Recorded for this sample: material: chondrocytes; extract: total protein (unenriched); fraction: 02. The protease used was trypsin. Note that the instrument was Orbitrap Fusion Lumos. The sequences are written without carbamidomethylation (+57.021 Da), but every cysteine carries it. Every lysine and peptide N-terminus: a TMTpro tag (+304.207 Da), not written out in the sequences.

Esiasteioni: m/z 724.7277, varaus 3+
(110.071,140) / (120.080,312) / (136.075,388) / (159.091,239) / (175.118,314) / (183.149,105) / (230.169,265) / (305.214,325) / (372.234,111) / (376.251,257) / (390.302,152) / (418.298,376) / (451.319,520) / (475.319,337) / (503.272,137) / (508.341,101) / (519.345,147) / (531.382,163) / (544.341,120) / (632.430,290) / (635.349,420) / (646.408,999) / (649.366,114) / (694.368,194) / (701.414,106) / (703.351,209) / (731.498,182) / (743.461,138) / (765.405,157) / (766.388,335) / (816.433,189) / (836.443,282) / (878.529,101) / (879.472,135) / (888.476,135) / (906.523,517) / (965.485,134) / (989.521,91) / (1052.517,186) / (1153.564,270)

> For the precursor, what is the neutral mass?
Mass (neutral) 2171.161 Da, computed as (m/z − 1.00728) × 3.

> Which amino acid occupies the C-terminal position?
Arginine, symbol R.

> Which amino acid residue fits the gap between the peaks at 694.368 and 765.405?
That is a gap of 71.037, so it matches alanine (A) (residue mass 71.037).

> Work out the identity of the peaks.
| m/z | ion |
|---|---|
| 120.080 | immonium F |
| 136.075 | immonium Y |
| 175.118 | y1 |
| 305.214 | intact tag |
| 390.302 | a1 |
| 418.298 | b1 |
| 531.382 | b2 |
| 646.408 | b3 |
| 694.368 | y5 |
| 743.461 | b4 |
| 765.405 | y6 |
| 836.443 | y7 |
| 878.529 | a5 |
| 906.523 | b5 |
| 965.485 | y8 |
| 1052.517 | y9 |
| 1153.564 | y10 |

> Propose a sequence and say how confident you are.
ILDPYITSEAAFQMLR, probability 99%
Likely co-fragmented peptide: AVCMLSNTTAIAEAWAR, charge 3, m/z 723.71; its peaks: b2 475.319, y4 503.272, b3 635.349, y6 703.351, b4 766.388, y7 816.433, b5 879.472